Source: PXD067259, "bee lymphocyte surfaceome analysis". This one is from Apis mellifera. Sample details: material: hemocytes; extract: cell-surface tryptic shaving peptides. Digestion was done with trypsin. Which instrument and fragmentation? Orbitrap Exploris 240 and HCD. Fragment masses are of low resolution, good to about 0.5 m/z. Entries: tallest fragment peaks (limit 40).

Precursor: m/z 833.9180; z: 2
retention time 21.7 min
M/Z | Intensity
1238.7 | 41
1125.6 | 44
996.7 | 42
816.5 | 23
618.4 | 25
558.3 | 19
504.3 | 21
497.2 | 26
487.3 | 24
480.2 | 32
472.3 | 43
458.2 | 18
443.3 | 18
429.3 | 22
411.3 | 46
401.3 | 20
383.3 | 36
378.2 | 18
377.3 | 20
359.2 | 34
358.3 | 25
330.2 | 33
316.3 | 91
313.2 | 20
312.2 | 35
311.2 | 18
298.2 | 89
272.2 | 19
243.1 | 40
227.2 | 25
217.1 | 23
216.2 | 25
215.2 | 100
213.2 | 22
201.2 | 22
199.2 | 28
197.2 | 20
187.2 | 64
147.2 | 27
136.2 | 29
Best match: VDTILEYSQNQQTK
Assignment confidence: 99%
PTMs: none
Precursor mass error: +0.3 ppm
Bond coverage: 8 of 13
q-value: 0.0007
Source protein: Exportin-1 (413018, A0A7M7GZ26)
Protein positions: 58-71
Protein's organism: Apis mellifera
Neutral mass: 1665.821 Da
Fragment matches: imm Y = 136.2, y1 = 147.2, a2 = 187.2, b2-18 = 197.2, b2 = 215.2, b3-18 = 298.2, b3 = 316.3, y3-18 = 358.3, a4 = 401.3, b4-18 = 411.3, b4 = 429.3, y4-17 = 487.3, y4 = 504.3, y5 = 618.4, b7-18 or y7-17 = 816.5, y8 = 996.7, y9 = 1125.6, y10 = 1238.7